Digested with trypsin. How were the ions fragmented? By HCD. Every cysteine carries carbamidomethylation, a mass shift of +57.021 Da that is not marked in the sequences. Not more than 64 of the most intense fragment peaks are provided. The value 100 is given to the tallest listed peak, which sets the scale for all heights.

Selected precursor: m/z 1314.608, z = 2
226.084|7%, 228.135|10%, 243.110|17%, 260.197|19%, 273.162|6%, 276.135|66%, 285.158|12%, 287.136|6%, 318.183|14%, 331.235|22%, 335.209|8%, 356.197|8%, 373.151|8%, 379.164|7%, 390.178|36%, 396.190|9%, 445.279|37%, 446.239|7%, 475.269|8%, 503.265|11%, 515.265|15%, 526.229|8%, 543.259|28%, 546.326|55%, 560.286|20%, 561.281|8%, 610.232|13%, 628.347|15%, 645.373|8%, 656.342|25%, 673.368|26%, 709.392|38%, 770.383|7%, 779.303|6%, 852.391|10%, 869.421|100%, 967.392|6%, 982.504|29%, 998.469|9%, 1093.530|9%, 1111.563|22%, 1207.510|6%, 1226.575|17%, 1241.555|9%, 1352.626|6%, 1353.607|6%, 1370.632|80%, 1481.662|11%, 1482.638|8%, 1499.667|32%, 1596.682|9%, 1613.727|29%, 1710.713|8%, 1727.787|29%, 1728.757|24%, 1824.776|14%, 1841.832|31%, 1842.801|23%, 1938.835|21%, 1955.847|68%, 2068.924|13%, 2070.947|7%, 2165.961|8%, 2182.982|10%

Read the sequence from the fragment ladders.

Precursor at m/z 1314.608 and 2+, hence neutral mass 2627.201 Da.

y series read C-terminus first; origin at water plus a proton (19.018):
y2 260.197: +241.179 = maybe K + L/I; order not shown
y3 331.235: +71.038 = A
y4 445.279: +114.044 = N
y5 546.326: +101.047 = T
y6 709.392: +163.066 = Y
y7 869.421: +160.029 = C(+57.02)
y8 982.504: +113.083 = L/I
y9 1111.563: +129.059 = E
y10 1226.575: +115.012 = D
y12 1370.632: +144.057 = maybe G + S; order not shown
y13 1499.667: +129.035 = E
y14 1613.727: +114.060 = N
y ion 1955.847: +342.120 = residues left unassigned
y ion 2068.924: +113.077 = L/I
y ion 2182.982: +114.058 = N
Last y ion to whole peptide (MH+): 445.23 = residues left unassigned

b ions: N-terminus first, starting mass one proton (1.007):
b ion 318.183: +317.176 = residues left unassigned
b ion 446.239: +128.056 = Q
b ion 560.286: +114.047 = N
b ion 673.368: +113.082 = L/I

So far the sequence reads [gap 317.176]QNL[gap 342.120]NE[gap 144.057]DELCYTNA[gap 241.179], with masses in place of the unread parts. L = Leu or Ile.

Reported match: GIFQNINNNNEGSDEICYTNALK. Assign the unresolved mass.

317.176 Da is GIF, whose residues add up to 317.174.
342.120 Da is NNN, whose residues add up to 342.129.
144.057 Da is GS, whose residues add up to 144.053.
241.179 Da is LK, whose residues add up to 241.179.
Whole peptide: calculated 2627.192 Da, measured 2627.201.

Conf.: very strong
Fragment annotation:
869.42 y7
1370.63 y12
1955.85 y17
276.14 int. FQ
546.33 y5
709.39 y6
445.28 y4
390.18 int. FQN
1499.67 y13
982.50 y8
1613.73 y14
543.26 b5-NH3
673.37 b6
656.34 b6-NH3
331.24 y3
1111.56 y9
1938.84 y17-NH3
560.29 b5
260.20 y2
1226.58 y10
243.11 int. QN
318.18 b3
1824.78 y16-NH3
2068.92 y18
1481.66 y13-H2O
503.27 int. IFQN
228.14 int. NI
852.39 y7-NH3
2182.98 y19
1241.56 b11-NH3
1093.53 y9-H2O
998.47 b9-NH3
1596.68 y14-NH3
1710.71 y15-NH3
356.20 int. QNI
1482.64 y13-NH3
645.37 a6
770.38 b7-NH3
379.16 int. YTN
446.24 b4
1353.61 y12-NH3
287.14 int. TNA
1352.63 y12-H2O